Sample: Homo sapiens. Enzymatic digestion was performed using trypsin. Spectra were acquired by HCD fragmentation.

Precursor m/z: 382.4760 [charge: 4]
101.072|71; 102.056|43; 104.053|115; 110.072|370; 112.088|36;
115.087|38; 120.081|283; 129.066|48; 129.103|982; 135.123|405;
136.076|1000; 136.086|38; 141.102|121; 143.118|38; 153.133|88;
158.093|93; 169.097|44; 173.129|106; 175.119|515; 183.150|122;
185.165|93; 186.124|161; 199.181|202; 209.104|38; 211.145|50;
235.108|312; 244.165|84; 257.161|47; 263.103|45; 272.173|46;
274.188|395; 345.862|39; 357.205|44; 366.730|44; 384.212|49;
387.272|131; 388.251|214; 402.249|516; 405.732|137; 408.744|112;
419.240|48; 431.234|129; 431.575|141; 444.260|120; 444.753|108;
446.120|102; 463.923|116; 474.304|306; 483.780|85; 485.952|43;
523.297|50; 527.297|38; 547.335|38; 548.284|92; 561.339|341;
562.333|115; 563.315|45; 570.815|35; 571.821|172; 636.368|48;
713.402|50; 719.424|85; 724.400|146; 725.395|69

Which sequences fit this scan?
AGKKPLAHYSSLVR (near certain)

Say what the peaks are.
a2 (101.072) | imm H (110.072) | imm R-NH3 (112.088) | b2 (129.066) | imm Y (136.076) | y1-NH3 (158.093) | y1 (175.119) | int PL-CO (183.150) | int GK (186.124) | int AH (209.104) | int PL (211.145) | b3 (257.161) | y2 (274.188) | y3 (387.272) | b8(2+) (402.249) | int PLAH (419.240) | y7(2+) (431.234) | y4 (474.304) | b9(2+) (483.780) | y13(3+) (485.952) | y9(2+) (523.297) | b10(2+) (527.297) | y5 (561.339) | b11(2+) (570.815) | y10(2+) (571.821) | y13-H2O(2+) (719.424) | y6 (724.400)

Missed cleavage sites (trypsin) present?
1, C-terminal to K3.

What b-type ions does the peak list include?
b2, b3, b8, b9, b10 and b11.

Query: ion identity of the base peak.
Peak at m/z 136.076, assigned imm Y: the immonium ion of tyrosine.

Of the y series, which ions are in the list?
y1, y2, y3, y4, y5, y6, y7, y9, y10 and y13.